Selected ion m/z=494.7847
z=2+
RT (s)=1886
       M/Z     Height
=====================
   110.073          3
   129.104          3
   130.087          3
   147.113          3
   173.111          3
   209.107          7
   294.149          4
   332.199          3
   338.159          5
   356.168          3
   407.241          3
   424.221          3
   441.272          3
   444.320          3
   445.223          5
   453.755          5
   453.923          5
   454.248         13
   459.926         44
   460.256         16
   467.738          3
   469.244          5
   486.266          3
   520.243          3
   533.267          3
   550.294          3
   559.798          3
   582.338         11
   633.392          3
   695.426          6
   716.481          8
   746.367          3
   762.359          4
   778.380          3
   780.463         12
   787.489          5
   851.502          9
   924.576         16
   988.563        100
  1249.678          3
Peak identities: 147.113 [y_1 +K] | 294.149 [y_2 +M(ox)] | 633.392 [y_5 +LIL] | 780.463 [y_6 +F] | 851.502 [y_7 +A] | 209.107 [b_2 +HA] | 356.168 [b_3 +F] | 582.338 [b_5 +LI] | 695.426 [b_6 +L] | 130.087 [y_1-NH3] | 338.159 [b_3-H2O] | 486.266 [p-NH3^2] | 988.563 [p] | 110.073 [H immonium]
Leading candidate: HAFLILM(ox)K
Probability: 99%
Modifications: oxidation on M7 | Monoisotopic mass: 987.5576 Da | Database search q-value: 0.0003 | Precursor neutral mass: 987.555 Da | Residues whose order the peaks leave open: none

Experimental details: Proteolysis was carried out with trypsin.